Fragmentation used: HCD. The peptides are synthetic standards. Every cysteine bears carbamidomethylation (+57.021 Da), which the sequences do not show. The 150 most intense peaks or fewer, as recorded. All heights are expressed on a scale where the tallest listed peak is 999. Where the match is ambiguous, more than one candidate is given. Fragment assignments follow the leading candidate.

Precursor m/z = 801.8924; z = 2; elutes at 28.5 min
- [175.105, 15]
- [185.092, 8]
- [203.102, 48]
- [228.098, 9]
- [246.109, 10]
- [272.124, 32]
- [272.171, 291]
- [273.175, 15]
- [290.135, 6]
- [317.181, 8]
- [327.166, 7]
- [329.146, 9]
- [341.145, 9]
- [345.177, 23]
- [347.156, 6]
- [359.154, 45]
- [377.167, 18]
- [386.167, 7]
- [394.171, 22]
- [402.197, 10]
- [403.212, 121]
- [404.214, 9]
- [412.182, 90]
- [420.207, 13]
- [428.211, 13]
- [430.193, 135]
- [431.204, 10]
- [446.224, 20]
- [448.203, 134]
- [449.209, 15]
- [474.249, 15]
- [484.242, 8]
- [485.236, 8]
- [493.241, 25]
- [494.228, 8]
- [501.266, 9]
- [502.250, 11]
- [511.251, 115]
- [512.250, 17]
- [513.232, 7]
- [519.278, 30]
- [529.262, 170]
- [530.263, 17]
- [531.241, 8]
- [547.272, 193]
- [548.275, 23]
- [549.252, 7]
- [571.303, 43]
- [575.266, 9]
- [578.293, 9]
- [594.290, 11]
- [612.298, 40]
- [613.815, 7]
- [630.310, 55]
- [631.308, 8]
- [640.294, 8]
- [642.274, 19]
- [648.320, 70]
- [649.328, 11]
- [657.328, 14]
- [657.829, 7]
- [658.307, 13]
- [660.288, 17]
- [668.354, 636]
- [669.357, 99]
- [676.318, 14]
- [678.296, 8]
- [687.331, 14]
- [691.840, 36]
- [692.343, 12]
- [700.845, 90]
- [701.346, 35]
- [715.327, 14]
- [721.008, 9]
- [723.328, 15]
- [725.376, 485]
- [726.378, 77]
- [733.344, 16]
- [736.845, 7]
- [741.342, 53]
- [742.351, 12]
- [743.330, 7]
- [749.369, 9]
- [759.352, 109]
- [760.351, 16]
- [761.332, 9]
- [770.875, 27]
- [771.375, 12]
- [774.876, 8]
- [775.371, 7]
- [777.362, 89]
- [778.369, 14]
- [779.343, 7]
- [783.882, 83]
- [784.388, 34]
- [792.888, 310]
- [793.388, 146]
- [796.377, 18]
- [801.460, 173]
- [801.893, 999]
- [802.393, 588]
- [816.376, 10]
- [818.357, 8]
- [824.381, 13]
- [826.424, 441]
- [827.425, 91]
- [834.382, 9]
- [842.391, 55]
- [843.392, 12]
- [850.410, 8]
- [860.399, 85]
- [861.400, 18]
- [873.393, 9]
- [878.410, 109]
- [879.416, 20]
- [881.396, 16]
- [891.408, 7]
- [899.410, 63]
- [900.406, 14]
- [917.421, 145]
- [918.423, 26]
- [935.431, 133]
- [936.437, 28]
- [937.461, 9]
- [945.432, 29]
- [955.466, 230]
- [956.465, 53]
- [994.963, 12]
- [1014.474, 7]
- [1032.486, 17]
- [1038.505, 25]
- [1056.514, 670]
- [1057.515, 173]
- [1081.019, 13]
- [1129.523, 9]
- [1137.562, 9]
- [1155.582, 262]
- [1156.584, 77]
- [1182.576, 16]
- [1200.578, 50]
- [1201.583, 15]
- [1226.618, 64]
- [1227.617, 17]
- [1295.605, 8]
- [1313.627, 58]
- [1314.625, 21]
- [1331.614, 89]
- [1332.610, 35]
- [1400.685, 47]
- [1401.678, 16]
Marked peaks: 272.171 is y2 +PR | 403.212 is y3 +M | 474.249 is y4 +A | 571.303 is y5 +P | 668.354 is y6 +P | 725.376 is y7 +G | 826.424 is y8 +T | 955.466 is y9 +E | 1056.514 is y10 +T | 1155.582 is y11 +V | 578.293 is y11^2 | 1226.618 is y12 +A | 613.815 is y12^2 | 657.328 is y13^2 +S | 1400.685 is y14 +S | 700.845 is y14^2 | 203.102 is b2 +TT | 290.135 is b3 +S | 377.167 is b4 +S | 448.203 is b5 +A | 547.272 is b6 +V | 648.320 is b7 +T | 777.362 is b8 +E | 878.410 is b9 +T | 935.431 is b10 +G | 1032.486 is b11 +P | 1200.578 is b13 +PA | 1331.614 is b14 +M | 937.461 is y9-18 | 1038.505 is y10-18 | 1137.562 is y11-18 | 691.840 is y14-18^2 | 185.092 is b2-18 | 272.124 is b3-18 | 359.154 is b4-18 | 430.193 is b5-18 | 529.262 is b6-18 | 630.310 is b7-18 | 759.352 is b8-18 | 860.399 is b9-18 | 917.421 is b10-18 | 1014.474 is b11-18 | 175.105 is a2 | 420.207 is a5 | 519.278 is a6 | 749.369 is a8 | 850.410 is a9 | 792.888 is prec-18^2 | 801.893 is prec^2 | 228.098 is internal SSA-18 | 246.109 is internal SSA | 345.177 is internal SSAV | 347.156 is internal TSSA | 273.175 is y2 iso1 | 404.214 is y3 iso1 | 449.209 is b5 iso1 | 530.263 is b6-18 iso1 | 548.275 is b6 iso1 | 631.308 is b7-18 iso1 | 649.328 is b7 iso1 | 657.829 is y13^2 iso1 | 669.357 is y6 iso1 | 692.343 is y14-18^2 iso1 | 701.346 is y14^2 iso1 | 726.378 is y7 iso1 | 760.351 is b8-18 iso1 | 778.369 is b8 iso1 | 793.388 is prec-18^2 iso1 | 802.393 is prec^2 iso1 | 827.425 is y8 iso1 | 861.400 is b9-18 iso1 | 879.416 is b9 iso1 | 918.423 is b10-18 iso1 | 936.437 is b10 iso1 | 956.465 is y9 iso1 | 1057.515 is y10 iso1 | 1156.584 is y11 iso1 | 1201.583 is b13 iso1 | 1227.617 is y12 iso1 | 1332.610 is b14 iso1 | 1401.678 is y14 iso1
ID: TTSSAVTETGPPAMPR
Posterior probability: 99%
Close rivals: -
Mods: none; Monoisotopic mass: 1601.7719 Da; Explained intensity: 85%; Backbone bonds with an ion: 13 of 15; Measured neutral mass: 1601.770 Da; Residues whose order the peaks leave open: P15-R16